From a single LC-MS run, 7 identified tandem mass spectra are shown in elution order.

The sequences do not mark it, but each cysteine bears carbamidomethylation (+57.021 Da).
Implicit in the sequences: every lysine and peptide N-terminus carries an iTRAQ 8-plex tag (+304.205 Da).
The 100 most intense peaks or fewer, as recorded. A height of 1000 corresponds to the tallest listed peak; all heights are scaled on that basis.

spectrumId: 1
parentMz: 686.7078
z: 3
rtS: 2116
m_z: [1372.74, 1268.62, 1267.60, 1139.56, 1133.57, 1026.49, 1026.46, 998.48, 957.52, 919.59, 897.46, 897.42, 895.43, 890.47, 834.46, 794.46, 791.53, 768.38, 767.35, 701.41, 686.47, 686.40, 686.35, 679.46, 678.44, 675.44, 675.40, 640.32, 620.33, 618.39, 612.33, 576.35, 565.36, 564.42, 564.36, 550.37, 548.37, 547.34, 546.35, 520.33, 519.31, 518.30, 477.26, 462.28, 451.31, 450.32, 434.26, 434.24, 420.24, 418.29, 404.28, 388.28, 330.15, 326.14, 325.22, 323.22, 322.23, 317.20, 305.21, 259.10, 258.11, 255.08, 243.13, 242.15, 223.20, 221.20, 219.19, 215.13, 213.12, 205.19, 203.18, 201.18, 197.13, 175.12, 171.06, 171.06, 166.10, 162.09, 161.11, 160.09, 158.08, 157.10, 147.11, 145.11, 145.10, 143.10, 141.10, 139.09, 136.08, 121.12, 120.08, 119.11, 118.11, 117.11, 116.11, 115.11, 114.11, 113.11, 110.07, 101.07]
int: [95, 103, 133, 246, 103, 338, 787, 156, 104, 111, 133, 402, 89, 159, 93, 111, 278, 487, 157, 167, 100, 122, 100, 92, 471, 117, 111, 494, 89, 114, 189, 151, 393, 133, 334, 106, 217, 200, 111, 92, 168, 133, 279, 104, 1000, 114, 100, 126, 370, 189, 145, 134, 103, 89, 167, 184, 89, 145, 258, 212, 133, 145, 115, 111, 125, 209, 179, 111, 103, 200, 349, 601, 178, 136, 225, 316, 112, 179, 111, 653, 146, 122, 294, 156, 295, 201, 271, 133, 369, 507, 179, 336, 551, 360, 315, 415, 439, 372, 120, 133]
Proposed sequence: DGYQEEIQLLNK
How sure: very likely, 90%
Peak labels: immonium Q (101.07), reporter (113.11), reporter (114.11), reporter (115.11), reporter (116.11), reporter (117.11), reporter (118.11), reporter (119.11), reporter (121.12), immonium Y (136.08), whole tag (305.21), b1 (420.24), y1 (451.31), b2 (477.26), y2 (565.36), a3 (612.33), b3 (640.32), y3 (678.44), b4 (768.38), y4 (791.53), b5 (897.42), y5 (919.59), b6 (1026.46), b7 (1139.56), b8 (1267.60)

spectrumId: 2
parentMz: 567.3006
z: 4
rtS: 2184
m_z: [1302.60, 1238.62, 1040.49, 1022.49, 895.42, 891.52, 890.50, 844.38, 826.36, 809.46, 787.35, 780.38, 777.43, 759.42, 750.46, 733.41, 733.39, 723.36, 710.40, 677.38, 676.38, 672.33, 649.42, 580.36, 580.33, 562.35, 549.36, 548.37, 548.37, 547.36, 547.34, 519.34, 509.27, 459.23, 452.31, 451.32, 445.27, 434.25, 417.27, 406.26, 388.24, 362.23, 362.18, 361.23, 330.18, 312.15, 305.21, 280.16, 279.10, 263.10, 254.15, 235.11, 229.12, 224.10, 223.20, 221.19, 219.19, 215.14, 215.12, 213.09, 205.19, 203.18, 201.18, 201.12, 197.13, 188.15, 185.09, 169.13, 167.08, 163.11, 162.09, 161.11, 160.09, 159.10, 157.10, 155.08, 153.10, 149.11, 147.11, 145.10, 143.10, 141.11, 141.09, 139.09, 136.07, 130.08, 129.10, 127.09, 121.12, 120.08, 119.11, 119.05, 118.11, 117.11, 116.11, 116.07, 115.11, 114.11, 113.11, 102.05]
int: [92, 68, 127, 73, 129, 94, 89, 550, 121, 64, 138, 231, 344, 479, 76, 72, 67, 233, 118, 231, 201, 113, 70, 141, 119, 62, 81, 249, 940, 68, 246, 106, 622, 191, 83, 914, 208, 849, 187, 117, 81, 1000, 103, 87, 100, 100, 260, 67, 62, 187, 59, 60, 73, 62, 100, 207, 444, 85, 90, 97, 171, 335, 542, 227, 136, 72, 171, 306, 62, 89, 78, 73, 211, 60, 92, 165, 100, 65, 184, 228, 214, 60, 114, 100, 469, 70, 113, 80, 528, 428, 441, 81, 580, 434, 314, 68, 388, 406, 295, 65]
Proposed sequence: GM[Oxidation]YDGPVFDLTTTPK
How sure: near certain, 99%
Peak labels: reporter (113.11), reporter (114.11), reporter (115.11), reporter (116.11), reporter (117.11), reporter (118.11), reporter (119.11), reporter (121.12), immonium Y (136.07), whole tag (305.21), b1 (362.23), b2-CH4SO (445.27), y1 (451.32), b2 (509.27), y2 (548.37), y3 (649.42), b3 (672.33), b4-CH4SO (723.36), y4 (750.46), b5-CH4SO (780.38), b4 (787.35), b5-H2O (826.36), b5 (844.38), b7-H2O (1022.49), b7 (1040.49), b9 (1302.60)

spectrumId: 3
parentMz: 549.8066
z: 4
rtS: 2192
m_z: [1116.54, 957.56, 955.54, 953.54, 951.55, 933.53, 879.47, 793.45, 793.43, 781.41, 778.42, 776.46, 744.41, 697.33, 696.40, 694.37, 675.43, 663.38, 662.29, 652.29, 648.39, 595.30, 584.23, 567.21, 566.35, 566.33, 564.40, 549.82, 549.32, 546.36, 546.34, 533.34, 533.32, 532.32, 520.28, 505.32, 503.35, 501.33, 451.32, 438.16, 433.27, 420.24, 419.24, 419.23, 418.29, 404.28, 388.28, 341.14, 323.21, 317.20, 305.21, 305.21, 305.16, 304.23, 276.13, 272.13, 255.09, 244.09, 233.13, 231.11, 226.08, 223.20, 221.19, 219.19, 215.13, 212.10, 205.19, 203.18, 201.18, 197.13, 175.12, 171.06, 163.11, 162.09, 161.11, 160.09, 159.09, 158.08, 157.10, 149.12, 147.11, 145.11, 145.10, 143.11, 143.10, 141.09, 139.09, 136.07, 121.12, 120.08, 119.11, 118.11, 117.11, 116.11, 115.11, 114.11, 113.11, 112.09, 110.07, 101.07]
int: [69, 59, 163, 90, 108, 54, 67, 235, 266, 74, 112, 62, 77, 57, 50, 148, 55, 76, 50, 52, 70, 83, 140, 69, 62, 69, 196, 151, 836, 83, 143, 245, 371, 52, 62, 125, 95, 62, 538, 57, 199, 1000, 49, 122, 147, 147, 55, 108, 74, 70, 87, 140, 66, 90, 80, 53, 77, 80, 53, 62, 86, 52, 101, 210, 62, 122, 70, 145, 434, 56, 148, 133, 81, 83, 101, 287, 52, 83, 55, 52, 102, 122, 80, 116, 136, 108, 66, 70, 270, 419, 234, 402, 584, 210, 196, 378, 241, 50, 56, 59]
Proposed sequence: DIPNENELQFQIK
How sure: near certain, 99%
Peak labels: immonium Q (101.07), reporter (113.11), reporter (114.11), reporter (115.11), reporter (116.11), reporter (117.11), reporter (118.11), reporter (119.11), reporter (121.12), whole tag (305.21), int(PNE) (341.14), b1 (420.24), y1 (451.32), a2 (505.32), y6-NH3 2+ (532.32), b2 (533.32), y2 (564.40), int(PNENE) (584.23), y3-NH3 (675.43), b4 (744.41), b7 (1116.54)

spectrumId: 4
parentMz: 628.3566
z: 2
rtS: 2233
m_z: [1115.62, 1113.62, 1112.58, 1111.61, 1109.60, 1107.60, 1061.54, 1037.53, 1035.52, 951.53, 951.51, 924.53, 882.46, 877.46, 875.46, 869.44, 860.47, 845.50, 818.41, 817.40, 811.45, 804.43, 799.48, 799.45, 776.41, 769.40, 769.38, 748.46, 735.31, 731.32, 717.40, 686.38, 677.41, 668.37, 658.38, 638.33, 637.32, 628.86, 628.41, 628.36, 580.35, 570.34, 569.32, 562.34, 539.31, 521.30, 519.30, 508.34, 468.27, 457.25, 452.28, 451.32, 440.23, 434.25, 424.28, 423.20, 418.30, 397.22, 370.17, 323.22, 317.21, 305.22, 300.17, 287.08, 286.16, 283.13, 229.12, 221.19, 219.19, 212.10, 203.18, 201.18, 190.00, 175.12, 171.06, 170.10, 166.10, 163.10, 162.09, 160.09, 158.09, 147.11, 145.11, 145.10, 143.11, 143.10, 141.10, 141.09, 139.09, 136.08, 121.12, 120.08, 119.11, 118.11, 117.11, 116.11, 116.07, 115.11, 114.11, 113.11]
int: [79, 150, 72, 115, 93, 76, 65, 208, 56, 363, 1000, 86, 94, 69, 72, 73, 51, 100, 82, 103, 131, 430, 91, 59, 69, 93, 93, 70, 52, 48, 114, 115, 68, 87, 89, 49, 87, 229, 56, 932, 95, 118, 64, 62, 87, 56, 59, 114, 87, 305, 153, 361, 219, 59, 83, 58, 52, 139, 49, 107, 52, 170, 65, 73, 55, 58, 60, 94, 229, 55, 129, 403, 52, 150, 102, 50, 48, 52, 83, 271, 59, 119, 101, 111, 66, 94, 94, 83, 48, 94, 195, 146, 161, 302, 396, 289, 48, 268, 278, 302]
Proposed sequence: FSFLPGGAR
How sure: near certain, 99%
Peak labels: reporter (113.11), reporter (114.11), reporter (115.11), reporter (116.11), reporter (117.11), reporter (118.11), reporter (119.11), reporter (121.12), y1-NH3 (158.09), y1 (175.12), int(PGG) (212.10), y5 2+ (229.12), y3-NH3 (286.16), a1 (424.28), y5-NH3 (440.23), b1 (452.28), y5 (457.25), b2-H2O (521.30), b2 (539.31), y6 (570.34), precursor 2+ (628.36), precursor 2+ iso1 (628.86), a3 (658.38), b3-H2O (668.37), b3 (686.38), y7 (717.40), b4 (799.48), y8 (804.43)

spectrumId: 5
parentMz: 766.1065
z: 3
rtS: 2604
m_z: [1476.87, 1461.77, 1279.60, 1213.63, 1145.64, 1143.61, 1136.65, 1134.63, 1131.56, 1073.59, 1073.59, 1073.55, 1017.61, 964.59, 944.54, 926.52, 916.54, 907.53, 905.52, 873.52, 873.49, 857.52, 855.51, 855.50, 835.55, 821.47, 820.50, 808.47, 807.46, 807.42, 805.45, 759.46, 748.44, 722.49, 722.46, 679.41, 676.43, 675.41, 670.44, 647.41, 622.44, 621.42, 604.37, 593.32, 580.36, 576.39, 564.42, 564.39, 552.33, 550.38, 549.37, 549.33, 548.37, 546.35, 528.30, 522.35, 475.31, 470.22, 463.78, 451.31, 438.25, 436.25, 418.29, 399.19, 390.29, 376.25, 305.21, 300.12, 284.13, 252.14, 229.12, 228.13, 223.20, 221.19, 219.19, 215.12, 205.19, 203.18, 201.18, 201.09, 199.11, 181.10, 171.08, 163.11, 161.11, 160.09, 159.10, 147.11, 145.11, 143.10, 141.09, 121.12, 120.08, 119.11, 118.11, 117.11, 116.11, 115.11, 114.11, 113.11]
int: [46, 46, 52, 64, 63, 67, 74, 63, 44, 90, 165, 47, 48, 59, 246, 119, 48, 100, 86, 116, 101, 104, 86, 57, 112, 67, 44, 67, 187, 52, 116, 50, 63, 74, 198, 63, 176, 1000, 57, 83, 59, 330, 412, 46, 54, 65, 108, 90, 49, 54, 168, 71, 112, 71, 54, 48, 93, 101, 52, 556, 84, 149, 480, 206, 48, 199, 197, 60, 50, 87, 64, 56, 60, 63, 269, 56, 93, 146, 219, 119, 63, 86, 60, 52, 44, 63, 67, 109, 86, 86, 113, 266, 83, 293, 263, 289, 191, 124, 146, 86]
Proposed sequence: IWAPTAEASTELTGLK
How sure: near certain, 99%
Peak labels: reporter (113.11), reporter (114.11), reporter (115.11), reporter (116.11), reporter (117.11), reporter (118.11), reporter (119.11), reporter (121.12), whole tag (305.21), a1 (390.29), int(PTAE) (399.19), b1 (418.29), y1 (451.31), int(PTAEA) (470.22), y2 (564.39), a2 (576.39), b2 (604.37), y3 (621.42), a3 (647.41), b3 (675.41), y4 (722.46), y5 (835.55), b5-H2O (855.50), b5 (873.52), b6-H2O (926.52), b6 (944.54), y6 (964.59), b7 (1073.59), b9-H2O (1213.63), b11 (1461.77)

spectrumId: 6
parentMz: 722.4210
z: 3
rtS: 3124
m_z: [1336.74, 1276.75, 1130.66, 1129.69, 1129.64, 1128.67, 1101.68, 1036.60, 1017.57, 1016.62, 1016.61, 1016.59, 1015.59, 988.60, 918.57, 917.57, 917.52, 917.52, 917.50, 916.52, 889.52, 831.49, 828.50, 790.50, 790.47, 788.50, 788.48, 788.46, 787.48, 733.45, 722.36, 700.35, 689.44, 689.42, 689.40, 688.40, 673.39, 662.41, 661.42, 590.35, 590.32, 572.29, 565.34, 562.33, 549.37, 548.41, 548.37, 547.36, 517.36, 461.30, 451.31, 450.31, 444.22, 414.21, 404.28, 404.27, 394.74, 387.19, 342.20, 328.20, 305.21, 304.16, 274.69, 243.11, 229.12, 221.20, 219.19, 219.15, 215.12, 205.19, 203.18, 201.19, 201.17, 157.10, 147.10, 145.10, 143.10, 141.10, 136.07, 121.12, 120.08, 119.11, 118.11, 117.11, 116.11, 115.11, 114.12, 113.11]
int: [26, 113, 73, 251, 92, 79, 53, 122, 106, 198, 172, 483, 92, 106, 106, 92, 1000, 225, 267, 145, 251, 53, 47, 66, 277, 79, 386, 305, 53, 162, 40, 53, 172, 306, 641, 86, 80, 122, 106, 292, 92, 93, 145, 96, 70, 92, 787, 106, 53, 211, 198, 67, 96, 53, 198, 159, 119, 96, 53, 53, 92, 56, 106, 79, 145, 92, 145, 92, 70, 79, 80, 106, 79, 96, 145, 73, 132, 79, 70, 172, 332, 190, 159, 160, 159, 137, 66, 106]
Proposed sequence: VGEVVEVIFVGANPK
How sure: very likely, 90%
Peak labels: reporter (113.11), reporter (114.12), reporter (115.11), reporter (116.11), reporter (117.11), reporter (118.11), reporter (119.11), reporter (121.12), int(VG) (157.10), int(EV) (229.12), int(GAN) (243.11), y2 2+ (274.69), int(EVI) (342.20), b1 (404.28), y1 (451.31), b2 (461.30), y2 (548.37), y2 iso1 (549.37), b3 (590.35), a4 (661.42), y3 (662.41), y10 2+ (689.40), b4 (689.42), y4 (733.45), b5 (788.48), y5 (790.47), b6 (917.52), a7 (988.60), b7 (1016.59), y7 (1036.60), a8 (1101.68), b8 (1129.69), b9 (1276.75)

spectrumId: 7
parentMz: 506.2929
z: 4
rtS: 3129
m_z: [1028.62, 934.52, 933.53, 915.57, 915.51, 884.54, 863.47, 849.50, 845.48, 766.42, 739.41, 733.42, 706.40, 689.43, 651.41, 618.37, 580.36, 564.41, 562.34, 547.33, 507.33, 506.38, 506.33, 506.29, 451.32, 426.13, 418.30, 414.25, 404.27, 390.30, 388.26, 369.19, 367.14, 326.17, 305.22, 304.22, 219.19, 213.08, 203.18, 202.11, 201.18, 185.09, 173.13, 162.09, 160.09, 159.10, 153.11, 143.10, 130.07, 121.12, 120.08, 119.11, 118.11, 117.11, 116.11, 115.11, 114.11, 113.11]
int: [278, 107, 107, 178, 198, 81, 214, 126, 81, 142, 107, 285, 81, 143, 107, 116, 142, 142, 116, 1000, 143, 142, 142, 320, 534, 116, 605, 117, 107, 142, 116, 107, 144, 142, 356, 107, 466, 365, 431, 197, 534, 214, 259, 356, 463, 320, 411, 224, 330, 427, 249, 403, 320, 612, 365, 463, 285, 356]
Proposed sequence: LEWLSLLPDAEK
How sure: very likely, 90%
Peak labels: reporter (113.11), reporter (114.11), reporter (115.11), reporter (116.11), reporter (117.11), reporter (118.11), reporter (119.11), reporter (121.12), int(LPD) (326.17), a1 (390.30), b1 (418.30), y1 (451.32), b2 (547.33), y2-H2O (562.34), y2 (580.36), b3 (733.42), y4 (766.42), y5-H2O (845.48), y5 (863.47), b5-H2O (915.51), b5 (933.53), b6-H2O (1028.62)

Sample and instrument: Sample origin: Mus musculus. Recorded for this sample: material: cultured fibroblast cells; time: 24 h treatment; medium: DMEM with 10% fetal bovine serum; mixed in run: normal NIH-3T3 and Ras-transformed NIH-3T3 cells treated with vehicle (DMSO), geldanamycin, PU-H71 or pochoxime A. The protein sample was treated with trypsin for digestion. Which instrument? TripleTOF 5600.